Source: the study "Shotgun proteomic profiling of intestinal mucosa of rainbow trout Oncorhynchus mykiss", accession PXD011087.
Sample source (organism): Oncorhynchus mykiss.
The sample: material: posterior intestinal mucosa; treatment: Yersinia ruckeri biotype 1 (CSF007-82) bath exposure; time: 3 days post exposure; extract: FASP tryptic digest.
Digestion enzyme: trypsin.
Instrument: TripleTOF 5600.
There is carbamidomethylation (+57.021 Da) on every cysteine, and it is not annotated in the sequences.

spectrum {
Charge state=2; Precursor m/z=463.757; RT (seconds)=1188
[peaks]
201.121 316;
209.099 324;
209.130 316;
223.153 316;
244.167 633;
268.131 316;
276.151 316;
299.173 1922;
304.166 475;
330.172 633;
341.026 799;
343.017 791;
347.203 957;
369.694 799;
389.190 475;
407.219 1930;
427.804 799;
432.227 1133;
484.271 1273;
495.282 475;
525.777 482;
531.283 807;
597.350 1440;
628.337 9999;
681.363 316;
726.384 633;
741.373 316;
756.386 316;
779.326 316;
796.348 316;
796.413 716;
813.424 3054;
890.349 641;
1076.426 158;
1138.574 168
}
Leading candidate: LGQPVQER (prob. 98%)
Formula: C39H67N13O13
Calculated mass: 925.4981 Da
Matched intensity: 59%
Bond coverage: 6 of 7
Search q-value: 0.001
Neutral mass: 925.499 Da
What each peak is:
ion	m/z
b3	299.17
y2	304.17
y6-18^2	369.69
y7^2	407.22
y3	432.23
y4	531.28
y5	628.34
y6	756.39
y7	813.42